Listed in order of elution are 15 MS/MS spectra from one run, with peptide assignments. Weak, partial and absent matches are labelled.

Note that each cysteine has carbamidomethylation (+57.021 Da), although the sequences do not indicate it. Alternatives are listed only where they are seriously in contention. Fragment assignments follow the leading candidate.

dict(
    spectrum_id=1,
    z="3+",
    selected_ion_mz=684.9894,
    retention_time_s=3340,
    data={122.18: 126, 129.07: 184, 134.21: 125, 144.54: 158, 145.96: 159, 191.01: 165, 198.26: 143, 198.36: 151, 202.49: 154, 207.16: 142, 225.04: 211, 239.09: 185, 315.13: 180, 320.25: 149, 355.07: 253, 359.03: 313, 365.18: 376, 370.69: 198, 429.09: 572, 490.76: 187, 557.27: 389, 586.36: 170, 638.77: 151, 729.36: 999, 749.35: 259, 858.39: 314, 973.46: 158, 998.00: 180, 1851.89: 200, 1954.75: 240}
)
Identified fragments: 729.36 -> y7 | 365.18 -> y7^2 | 858.39 -> y8 | 129.07 -> b2 | 315.13 -> b4 | 557.27 -> b5
ID: GAEGK(gg)PGVEAGQEPAEAGER (0.90)
Calculated monoisotopic mass: 2051.9508 Da | Organism: Homo sapiens

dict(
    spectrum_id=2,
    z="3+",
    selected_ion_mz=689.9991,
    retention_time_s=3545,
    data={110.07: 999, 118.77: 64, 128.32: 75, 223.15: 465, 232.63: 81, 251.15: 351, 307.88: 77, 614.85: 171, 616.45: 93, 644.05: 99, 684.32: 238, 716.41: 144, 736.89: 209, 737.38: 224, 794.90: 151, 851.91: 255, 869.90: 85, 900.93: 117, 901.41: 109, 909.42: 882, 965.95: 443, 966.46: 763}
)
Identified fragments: 716.41 -> y6 | 614.85 -> y9^2 | 736.89 -> y11^2 | 851.91 -> y13^2 | 909.42 -> y14^2 | 965.95 -> y15^2 | 251.15 -> b2 | 223.15 -> a2 | 684.32 -> p-NH3^3 | 110.07 -> immonium H | 737.38 -> y11^2 iso1 | 966.46 -> y15^2 iso1
ID: HLDDDEDRK(gg)NPAYIPR (0.90)
Calculated monoisotopic mass: 2066.9770 Da | Organism: Homo sapiens

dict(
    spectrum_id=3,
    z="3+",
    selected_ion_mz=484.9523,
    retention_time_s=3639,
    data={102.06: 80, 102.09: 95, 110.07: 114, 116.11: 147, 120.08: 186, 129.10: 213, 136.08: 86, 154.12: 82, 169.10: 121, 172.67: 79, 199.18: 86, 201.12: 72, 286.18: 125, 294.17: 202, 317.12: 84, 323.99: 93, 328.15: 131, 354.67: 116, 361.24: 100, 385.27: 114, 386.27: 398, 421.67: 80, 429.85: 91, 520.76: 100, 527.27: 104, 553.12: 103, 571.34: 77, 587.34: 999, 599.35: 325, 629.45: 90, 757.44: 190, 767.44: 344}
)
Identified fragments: 361.24 -> y3 | 587.34 -> y5 | 294.17 -> y5^2 | 757.44 -> y7 | 599.35 -> b4 | 767.44 -> b6 | 129.10 -> y1-H2O | 169.10 -> int PA | 328.15 -> int PET | 102.06 -> immonium E
ID: K(gg)KEVPAVPETLK (0.50); else KK(gg)EVPAVPETLK (0.40)
Organism: Homo sapiens

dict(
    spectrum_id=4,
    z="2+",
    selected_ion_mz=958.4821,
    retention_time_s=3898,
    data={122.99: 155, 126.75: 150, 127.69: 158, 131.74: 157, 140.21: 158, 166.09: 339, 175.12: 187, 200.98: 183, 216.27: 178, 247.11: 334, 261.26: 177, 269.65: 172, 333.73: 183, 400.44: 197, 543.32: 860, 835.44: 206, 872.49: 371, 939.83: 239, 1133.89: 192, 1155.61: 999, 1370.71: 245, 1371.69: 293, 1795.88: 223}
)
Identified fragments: 175.12 -> y1 | 543.32 -> y5 | 872.49 -> y7 | 1155.61 -> y10 | 1370.71 -> y12 | 835.44 -> y15^2 | 247.11 -> b2
ID: VM(ox)LGETNPADSK(gg)PGTIR (0.90)
Calculated monoisotopic mass: 1914.9469 Da

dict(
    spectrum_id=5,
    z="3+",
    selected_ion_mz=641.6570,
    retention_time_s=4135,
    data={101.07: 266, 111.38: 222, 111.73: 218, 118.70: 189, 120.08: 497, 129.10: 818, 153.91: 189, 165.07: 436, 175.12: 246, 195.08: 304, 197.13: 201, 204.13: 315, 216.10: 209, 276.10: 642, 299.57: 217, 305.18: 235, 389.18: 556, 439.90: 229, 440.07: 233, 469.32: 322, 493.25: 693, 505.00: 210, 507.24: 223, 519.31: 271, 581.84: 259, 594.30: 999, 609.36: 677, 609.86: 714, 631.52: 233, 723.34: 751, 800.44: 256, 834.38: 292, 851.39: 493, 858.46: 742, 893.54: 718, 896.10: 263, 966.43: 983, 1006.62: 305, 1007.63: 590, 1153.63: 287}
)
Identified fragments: 175.12 -> y1 | 493.25 -> y4 | 594.30 -> y5 | 723.34 -> y6 | 851.39 -> y7 | 966.43 -> y8 | 469.32 -> b3 | 858.46 -> b7 | 834.38 -> y7-NH3 | 101.07 -> immonium Q | 120.08 -> immonium F
ID: K(gg)LISSSQVDQETGFNR (0.99)
Calculated monoisotopic mass: 1921.9494 Da | Organism: Homo sapiens

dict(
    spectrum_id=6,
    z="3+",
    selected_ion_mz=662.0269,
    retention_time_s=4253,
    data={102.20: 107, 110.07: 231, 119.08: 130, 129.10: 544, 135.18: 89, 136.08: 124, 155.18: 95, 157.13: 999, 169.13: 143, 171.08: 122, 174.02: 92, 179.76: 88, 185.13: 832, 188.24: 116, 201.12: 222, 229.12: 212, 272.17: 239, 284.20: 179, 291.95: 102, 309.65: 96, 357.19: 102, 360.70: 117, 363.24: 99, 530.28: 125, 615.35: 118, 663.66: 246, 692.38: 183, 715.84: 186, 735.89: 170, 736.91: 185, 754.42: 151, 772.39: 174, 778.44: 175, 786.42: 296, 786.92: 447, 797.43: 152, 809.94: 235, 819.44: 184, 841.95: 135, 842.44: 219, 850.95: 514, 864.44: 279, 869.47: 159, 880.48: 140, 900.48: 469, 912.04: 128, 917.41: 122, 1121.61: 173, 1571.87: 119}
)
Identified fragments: 530.28 -> y4 | 1121.61 -> y8 | 692.38 -> y10^2 | 735.89 -> y11^2 | 786.42 -> y12^2 | 850.95 -> y13^2 | 900.48 -> y14^2 | 185.13 -> b2 | 284.20 -> b3 | 129.10 -> y1-H2O | 754.42 -> y12-CH4SO^2 | 841.95 -> y13-H2O^2 | 842.44 -> y13-NH3^2 | 157.13 -> a2 | 201.12 -> int VE-CO | 229.12 -> int VE | 110.07 -> immonium H | 136.08 -> immonium Y | 786.92 -> y12^2 iso1
ID: ALVETSYVK(gg)VLHHM(ox)VK (0.90)
Calculated monoisotopic mass: 1983.0612 Da | Organism: Homo sapiens

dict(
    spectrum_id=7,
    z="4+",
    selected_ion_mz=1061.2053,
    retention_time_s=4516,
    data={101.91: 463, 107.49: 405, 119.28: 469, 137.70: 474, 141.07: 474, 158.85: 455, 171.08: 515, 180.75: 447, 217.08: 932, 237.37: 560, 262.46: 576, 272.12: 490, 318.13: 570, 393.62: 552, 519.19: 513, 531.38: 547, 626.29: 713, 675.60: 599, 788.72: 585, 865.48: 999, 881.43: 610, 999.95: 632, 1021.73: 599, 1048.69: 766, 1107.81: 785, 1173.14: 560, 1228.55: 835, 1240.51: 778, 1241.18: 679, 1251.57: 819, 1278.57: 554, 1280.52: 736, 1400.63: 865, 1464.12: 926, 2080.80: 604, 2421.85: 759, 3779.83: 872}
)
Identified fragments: 881.43 -> y7 | 1251.57 -> y10 | 626.29 -> y10^2 | 999.95 -> y15^2 | 217.08 -> b2 | 318.13 -> b3
ID: SETSTSDNTETYQENTSSSGHPTFK(gg)CPLCQESNFTR (0.60)

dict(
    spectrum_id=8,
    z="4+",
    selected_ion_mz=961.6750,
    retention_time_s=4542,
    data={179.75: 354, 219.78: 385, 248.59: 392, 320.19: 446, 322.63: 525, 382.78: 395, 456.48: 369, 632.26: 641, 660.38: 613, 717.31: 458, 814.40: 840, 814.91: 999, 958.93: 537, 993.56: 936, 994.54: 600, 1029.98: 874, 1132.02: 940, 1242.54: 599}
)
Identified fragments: 660.38 -> y5 | 993.56 -> y8 | 814.40 -> y14^2 | 1029.98 -> y19^2 | 1132.02 -> y21^2 | 632.26 -> b7 | 814.91 -> y14^2 iso1
ID: QGSGSSQPM(ox)EVQEGYGFGSGDDPYSSAEPHVSGVK(gg)R (0.60)

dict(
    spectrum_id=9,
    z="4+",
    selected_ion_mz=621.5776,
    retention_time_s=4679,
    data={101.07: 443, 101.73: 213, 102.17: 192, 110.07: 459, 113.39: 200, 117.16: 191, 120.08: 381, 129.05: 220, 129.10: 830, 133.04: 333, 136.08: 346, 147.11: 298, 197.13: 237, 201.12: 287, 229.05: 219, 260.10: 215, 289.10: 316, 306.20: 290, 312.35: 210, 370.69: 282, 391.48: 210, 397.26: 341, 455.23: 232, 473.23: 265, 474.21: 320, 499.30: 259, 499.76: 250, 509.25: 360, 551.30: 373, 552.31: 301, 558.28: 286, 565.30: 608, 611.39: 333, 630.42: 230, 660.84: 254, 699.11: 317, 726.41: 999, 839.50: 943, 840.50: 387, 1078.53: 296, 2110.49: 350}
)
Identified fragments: 147.11 -> y1 | 397.26 -> y3 | 611.39 -> y5 | 306.20 -> y5^2 | 726.41 -> y6 | 839.50 -> y7 | 473.23 -> b7^2 | 565.30 -> b9^2 | 129.10 -> y1-H2O | 499.76 -> b8-H2O^2 | 101.07 -> immonium Q | 110.07 -> immonium H | 133.04 -> immonium C(cam)
ID: K(gg)DETKTQAIVCQQLDLTHLK (0.55); else KDETK(gg)TQAIVCQQLDLTHLK (0.30)
Organism: Homo sapiens

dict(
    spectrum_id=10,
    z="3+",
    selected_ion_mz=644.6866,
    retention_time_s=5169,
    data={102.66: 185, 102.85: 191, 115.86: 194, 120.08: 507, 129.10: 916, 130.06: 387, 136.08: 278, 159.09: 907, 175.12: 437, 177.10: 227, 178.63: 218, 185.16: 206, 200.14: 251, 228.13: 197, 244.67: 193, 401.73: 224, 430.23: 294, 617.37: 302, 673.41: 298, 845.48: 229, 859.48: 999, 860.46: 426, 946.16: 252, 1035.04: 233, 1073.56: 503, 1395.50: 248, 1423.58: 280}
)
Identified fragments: 175.12 -> y1 | 617.37 -> y4 | 401.73 -> y6^2 | 430.23 -> y7^2 | 673.41 -> b6 | 859.48 -> b7 | 1073.56 -> b9 | 177.10 -> a2 | 200.14 -> int LN-CO | 228.13 -> int LN | 120.08 -> immonium F | 159.09 -> immonium W
ID: GFKLNIWDVGGQK(gg)SLR (0.90)
Calculated monoisotopic mass: 1931.0377 Da | Organism: Homo sapiens

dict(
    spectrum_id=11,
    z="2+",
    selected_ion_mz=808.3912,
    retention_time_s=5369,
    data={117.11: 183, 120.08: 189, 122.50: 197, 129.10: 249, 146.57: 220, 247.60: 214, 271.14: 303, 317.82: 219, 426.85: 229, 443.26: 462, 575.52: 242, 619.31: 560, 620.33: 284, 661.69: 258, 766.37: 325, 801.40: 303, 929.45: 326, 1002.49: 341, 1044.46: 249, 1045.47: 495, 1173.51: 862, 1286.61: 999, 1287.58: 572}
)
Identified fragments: 619.31 -> y5 | 766.37 -> y6 | 929.45 -> y7 | 1044.46 -> y8 | 1173.51 -> y9 | 1286.61 -> y10 | 443.26 -> b3 | 120.08 -> immonium F
ID: SK(gg)IEDYFPEFAR (0.90)
Calculated monoisotopic mass: 1614.7678 Da | Organism: Homo sapiens

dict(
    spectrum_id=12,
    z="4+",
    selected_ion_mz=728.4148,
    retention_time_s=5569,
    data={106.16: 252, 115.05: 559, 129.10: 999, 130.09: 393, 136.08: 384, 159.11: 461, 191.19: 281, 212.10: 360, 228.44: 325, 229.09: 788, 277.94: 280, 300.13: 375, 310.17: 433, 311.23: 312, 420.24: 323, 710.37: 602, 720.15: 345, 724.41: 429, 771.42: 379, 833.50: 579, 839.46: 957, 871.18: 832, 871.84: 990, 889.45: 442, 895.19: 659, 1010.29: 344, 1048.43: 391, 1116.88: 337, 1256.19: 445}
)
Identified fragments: 310.17 -> y2 | 839.46 -> y7 | 420.24 -> y7^2 | 871.18 -> y23^3 | 115.05 -> b2 | 229.09 -> b3 | 300.13 -> b4 | 129.10 -> y1-H2O | 130.09 -> y1-NH3 | 136.08 -> immonium Y
ID: GGNANATVTKVLKDVYALKKPYGVLYK (0.60)

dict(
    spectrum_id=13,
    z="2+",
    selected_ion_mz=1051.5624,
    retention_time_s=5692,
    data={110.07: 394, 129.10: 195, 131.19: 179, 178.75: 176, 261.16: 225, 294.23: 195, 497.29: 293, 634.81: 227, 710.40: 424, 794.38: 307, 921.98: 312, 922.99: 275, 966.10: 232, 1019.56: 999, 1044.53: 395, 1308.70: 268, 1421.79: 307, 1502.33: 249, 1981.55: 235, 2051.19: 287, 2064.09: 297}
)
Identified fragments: 794.38 -> y6 | 261.16 -> b2 | 497.29 -> b4 | 710.40 -> b6 | 1421.79 -> b12 | 129.10 -> y1-H2O | 1019.56 -> p-CH4SO^2 | 110.07 -> immonium H
ID: FLVHNVKELEVLLM(ox)CNK (0.90)
Calculated monoisotopic mass: 2101.1064 Da | Organism: Homo sapiens

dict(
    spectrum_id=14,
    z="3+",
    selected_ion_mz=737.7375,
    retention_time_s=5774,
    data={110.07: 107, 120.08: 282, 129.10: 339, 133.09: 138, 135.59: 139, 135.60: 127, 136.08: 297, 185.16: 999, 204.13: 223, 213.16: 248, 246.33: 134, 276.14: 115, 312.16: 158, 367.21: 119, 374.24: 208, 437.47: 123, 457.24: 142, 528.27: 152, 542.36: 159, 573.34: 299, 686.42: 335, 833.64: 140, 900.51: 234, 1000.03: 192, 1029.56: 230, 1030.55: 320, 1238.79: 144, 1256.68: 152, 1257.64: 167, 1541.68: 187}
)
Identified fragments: 204.13 -> y2 | 374.24 -> y4 | 573.34 -> y6 | 686.42 -> y7 | 900.51 -> y9 | 1029.56 -> y10 | 1256.68 -> y12 | 1000.03 -> y18^2 | 213.16 -> b2 | 129.10 -> y1-H2O | 185.16 -> a2
ID: VISELNGK(gg)NIEDVIAQGIGK (0.90)
Calculated monoisotopic mass: 2210.1907 Da | Organism: Homo sapiens

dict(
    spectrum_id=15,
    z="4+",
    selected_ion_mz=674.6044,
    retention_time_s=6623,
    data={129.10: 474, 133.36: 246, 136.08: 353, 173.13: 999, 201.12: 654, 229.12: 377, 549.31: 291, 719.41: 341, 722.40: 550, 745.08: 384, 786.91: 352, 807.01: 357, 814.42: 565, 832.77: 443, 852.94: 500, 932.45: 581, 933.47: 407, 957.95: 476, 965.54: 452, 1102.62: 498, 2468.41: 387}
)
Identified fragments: 965.54 -> y8 | 1102.62 -> y9 | 722.40 -> y12^2 | 786.91 -> y13^2 | 932.45 -> y15^2 | 201.12 -> b2 | 549.31 -> b5 | 719.41 -> b7 | 173.13 -> a2 | 229.12 -> int DL | 136.08 -> immonium Y
ID: SLGKYGIICMEDLIHEIYTVGKR (0.90)
Calculated monoisotopic mass: 2694.3873 Da | Organism: Homo sapiens

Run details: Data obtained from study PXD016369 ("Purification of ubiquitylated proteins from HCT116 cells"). Source organism: Homo sapiens. The study asks which proteins become ubiquitylated when human colon carcinoma cells are exposed to hyperosmotic stress. HCT116 cells were treated with 0.2 M sucrose for 0, 15 or 30 min in two biological replicate experiments, and di-Gly (ubiquitin remnant) peptides were profiled label-free. Conditions of this sample: strain: HCT116; material: cells; health: colon carcinoma; treatment: untreated; dose: 0 M; time: 0 min; extract: di-Gly peptide enrichment of TUBE-captured ubiquitylated proteins. The proteins had been digested by trypsin. Analysis was carried out on Q Exactive.